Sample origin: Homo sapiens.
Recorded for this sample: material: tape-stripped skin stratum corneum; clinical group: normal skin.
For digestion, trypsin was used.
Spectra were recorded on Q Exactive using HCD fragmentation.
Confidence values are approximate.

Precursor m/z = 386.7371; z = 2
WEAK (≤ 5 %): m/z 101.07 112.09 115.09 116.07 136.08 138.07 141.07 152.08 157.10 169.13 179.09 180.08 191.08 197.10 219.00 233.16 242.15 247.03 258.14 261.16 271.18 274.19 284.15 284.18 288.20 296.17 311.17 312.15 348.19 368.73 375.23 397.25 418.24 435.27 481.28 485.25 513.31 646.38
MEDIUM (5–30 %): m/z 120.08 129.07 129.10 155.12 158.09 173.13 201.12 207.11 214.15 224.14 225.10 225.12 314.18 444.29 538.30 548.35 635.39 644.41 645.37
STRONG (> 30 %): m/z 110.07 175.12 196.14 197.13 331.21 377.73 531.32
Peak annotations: 101.07 a1, 112.09 imm. R-NH3, 129.10 int GV-CO, 157.10 int GV, 158.09 y1-NH3, 173.13 int LS-CO, 175.12 y1, 201.12 int LS, 214.15 a2, 224.14 b2-H2O, 225.12 b2-NH3, 242.15 b2, 258.14 int SIG, 274.19 y2, 311.17 b3-H2O, 312.15 b3-NH3, 314.18 y3-NH3, 331.21 y3, 377.73 precursor-H2O++, 444.29 y4, 481.28 b5-H2O, 513.31 y5-H2O, 531.32 y5, 644.41 y6
Best match: QLSIGVR 99%
Mods: none
Calculated monoisotopic mass: 771.4603 Da
Mass error: -0.8 ppm
Intensity explained: 51%
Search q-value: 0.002
Protein match: Desmoglein-1 (DSG1, Q02413)
Position in protein: 346-352
Organism: Homo sapiens
Neutral mass: 771.460 Da
Residues whose order the peaks leave open: none